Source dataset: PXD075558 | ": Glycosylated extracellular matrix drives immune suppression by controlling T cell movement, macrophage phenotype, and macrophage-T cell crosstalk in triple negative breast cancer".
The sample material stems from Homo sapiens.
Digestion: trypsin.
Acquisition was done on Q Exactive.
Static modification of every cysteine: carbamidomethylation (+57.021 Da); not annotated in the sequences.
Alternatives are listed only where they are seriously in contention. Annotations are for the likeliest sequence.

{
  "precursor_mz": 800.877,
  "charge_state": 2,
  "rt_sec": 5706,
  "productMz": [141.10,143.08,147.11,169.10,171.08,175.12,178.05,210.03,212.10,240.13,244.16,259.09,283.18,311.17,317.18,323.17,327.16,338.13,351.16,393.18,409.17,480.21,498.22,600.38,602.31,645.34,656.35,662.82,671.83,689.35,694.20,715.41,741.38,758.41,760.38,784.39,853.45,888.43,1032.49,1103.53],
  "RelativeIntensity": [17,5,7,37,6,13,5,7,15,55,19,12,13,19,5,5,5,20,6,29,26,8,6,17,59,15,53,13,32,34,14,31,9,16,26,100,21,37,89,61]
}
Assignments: 1032.49 y12+; 1103.53 y13+; 602.31 y6+; 240.13 internal PAA; 169.10 internal PA; 888.43 y10+; 689.35 y7+; 671.83 y16++; 760.38 y8+; 409.17 b4-H2O+; 338.13 b3-H2O+; 311.17 internal PAAA; 141.10 internal PA-CO; 662.82 y16-H2O++; 259.09 b2+; 480.21 b5-H2O+; 147.11 y1+; 498.22 b5+; 143.08 internal AA; 327.16 internal AASP
ID: EEPAAAGSGAASPSAAEK [fairly confident, 90%]
PTMs: none; Formula: C65H105N19O28; Theoretical neutral mass: 1599.7376 Da; Share of listed intensity explained: 59%; Bonds covered: 8 of 17; Precursor neutral mass: 1599.739 Da; Residues whose order the peaks leave open: P3-A5, G7-S8, G9-A10, P13-E17